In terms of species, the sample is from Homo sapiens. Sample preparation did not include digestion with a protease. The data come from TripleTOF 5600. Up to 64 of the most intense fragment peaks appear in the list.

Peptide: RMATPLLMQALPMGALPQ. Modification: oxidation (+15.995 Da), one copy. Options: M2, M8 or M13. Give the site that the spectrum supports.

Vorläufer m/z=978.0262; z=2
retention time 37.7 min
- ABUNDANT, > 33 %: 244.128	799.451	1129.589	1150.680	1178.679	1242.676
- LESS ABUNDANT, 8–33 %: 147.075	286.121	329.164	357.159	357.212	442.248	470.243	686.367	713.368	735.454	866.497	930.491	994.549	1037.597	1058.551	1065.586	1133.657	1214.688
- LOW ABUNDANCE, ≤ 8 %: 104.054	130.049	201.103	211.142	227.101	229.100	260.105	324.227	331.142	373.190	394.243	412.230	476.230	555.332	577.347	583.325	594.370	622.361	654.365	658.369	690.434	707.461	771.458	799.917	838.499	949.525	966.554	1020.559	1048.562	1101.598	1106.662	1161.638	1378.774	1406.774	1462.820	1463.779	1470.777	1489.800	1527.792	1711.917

The answer is M2, corresponding to RM(+15.99)ATPLLMQALPMGALPQ. The evidence from b4 at 476.230, b6 at 686.367 and b7 at 799.451 fits M2 and not M8. The site that agrees with b7 at 799.451, b10 at 1129.589 and b11 at 1242.676 is M2 and not M13.

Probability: 0.99
Annotated peaks: 244.128 -> y2, 1242.676 -> b11, 799.451 -> b7, 1178.679 -> b11-CH4SO, 1129.589 -> b10, 357.159 -> internal PMGA, 286.121 -> internal PMG, 930.491 -> b8, 470.243 -> internal PMGAL, 1214.688 -> a11, 713.368 -> y7, 1065.586 -> b10-CH4SO, 686.367 -> b6, 1058.551 -> b9, 147.075 -> y1, 735.454 -> b7-CH4SO, 866.497 -> b8-CH4SO, 357.212 -> y3, 994.549 -> b9-CH4SO, 260.105 -> internal MQ, 227.101 -> y2-NH3, 229.100 -> internal PM, 476.230 -> b4, 201.103 -> internal PM-CO, 622.361 -> b6-CH4SO, 583.325 -> internal PLLMQ, 771.458 -> a7, 1101.598 -> a10, 211.142 -> internal PL, 654.365 -> internal PLLMQA, 130.049 -> y1-NH3, 1470.777 -> b13, 1406.774 -> b13-CH4SO, 331.142 -> internal MQA, 1527.792 -> b14, 324.227 -> internal PLL, 1463.779 -> b14-CH4SO, 799.917 -> b15²⁺, 1711.917 -> b16, 104.054 -> M immonium, 412.230 -> b4-CH4SO, 373.190 -> internal LMQ, 658.369 -> a6